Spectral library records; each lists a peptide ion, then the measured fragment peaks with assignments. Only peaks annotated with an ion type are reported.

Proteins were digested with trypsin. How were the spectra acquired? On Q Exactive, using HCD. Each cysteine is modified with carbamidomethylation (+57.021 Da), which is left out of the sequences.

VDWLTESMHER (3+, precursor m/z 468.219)
(110.072) 16 imm(H)
(159.092) 81 imm(W)
(175.119) 30 y1
(187.108) 25 a2
(215.103) 19 b2
(215.139) 10 int. LT
(274.119) 39 int. DW-28
(302.114) 35 int. DW
(441.222) 19 y3
(445.195) 14 y7^2
(501.739) 12 y8^2
(572.264) 19 y4
(659.292) 55 y5
(788.335) 35 y6
(889.385) 100 y7
(1002.464) 35 y8
Certainty: 99%

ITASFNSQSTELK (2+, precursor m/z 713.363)
(120.081) 47 imm(F)
(130.086) 14 y1-17
(147.113) 31 y1
(159.076) 21 int. AS
(187.144) 85 a2
(197.129) 100 b2-18
(215.140) 40 b2
(260.197) 24 y2
(268.165) 34 b3-18
(577.319) 26 y5
(792.404) 35 y7
(906.455) 87 y8
(1053.514) 64 y9
(1140.559) 84 y10
(1211.590) 82 y11
(1312.634) 33 y12
Certainty: 99%